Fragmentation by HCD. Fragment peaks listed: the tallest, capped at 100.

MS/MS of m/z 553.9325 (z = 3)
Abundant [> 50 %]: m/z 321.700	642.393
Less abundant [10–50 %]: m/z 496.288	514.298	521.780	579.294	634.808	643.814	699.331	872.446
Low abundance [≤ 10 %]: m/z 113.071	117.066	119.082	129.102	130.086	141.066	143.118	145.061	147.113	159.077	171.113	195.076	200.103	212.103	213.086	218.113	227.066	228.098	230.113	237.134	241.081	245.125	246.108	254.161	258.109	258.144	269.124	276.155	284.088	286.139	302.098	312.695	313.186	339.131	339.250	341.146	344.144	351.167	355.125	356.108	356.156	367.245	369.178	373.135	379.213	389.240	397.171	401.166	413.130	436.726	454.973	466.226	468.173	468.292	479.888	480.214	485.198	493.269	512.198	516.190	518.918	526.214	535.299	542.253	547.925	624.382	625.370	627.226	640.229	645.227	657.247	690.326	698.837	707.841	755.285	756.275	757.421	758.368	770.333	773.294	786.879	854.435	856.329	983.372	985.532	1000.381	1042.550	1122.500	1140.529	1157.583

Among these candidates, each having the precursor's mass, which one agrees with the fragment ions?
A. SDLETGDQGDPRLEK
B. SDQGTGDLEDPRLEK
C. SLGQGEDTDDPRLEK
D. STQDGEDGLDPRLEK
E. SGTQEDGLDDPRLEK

Choice E (SGTQEDGLDDPRLEK). Number of matched b and y ions: 8 for A, 8 for B, 11 for C, 10 for D and 21 for E.

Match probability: 99%
Peak identities:
| m/z | ion |
|---|---|
| 117.066 | a2 |
| 129.102 | y1-H2O |
| 130.086 | y1-NH3 |
| 141.066 | int. GT-H2O |
| 143.118 | int. GL-CO |
| 145.061 | b2 |
| 147.113 | y1 |
| 159.077 | int. GT |
| 171.113 | int. GL |
| 212.103 | int. TQ-H2O |
| 213.086 | int. DP |
| 218.113 | a3 |
| 228.098 | b3-H2O |
| 230.113 | int. TQ |
| 246.108 | b3 |
| 254.161 | int. PR |
| 258.109 | int. QE |
| 258.144 | y2-H2O |
| 276.155 | y2 |
| 284.088 | int. EDG-H2O |
| 286.139 | int. DGL |
| 302.098 | int. EDG |
| 312.695 | y5-H2O 2+ |
| 313.186 | y5-NH3 2+ |
| 321.700 | y5 2+ |
| 344.144 | int. LDD |
| 355.125 | int. QED-H2O |
| 356.156 | b4-H2O |
| 367.245 | int. PRL |
| 373.135 | int. QED |
| 379.213 | y6 2+ |
| 389.240 | y3 |
| 401.166 | int. DGLD |
| 436.726 | y7 2+ |
| 485.198 | b5-H2O |
| 493.269 | y8 2+ |
| 496.288 | int. PRLE |
| 521.780 | y9 2+ |
| 547.925 | p-H2O 3+ |
| 579.294 | y10 2+ |
| 624.382 | y5-H2O |
| 625.370 | y5-NH3 |
| 634.808 | y11-H2O 2+ |
| 642.393 | y5 |
| 643.814 | y11 2+ |
| 657.247 | b7-H2O |
| 698.837 | y12-H2O 2+ |
| 699.331 | y12-NH3 2+ |
| 707.841 | y12 2+ |
| 757.421 | y6 |
| 758.368 | y13 2+ |
| 770.333 | b8-H2O |
| 786.879 | y14 2+ |
| 854.435 | y7-H2O |
| 872.446 | y7 |
| 985.532 | y8 |
| 1000.381 | b10-H2O |
| 1042.550 | y9 |
| 1157.583 | y10 |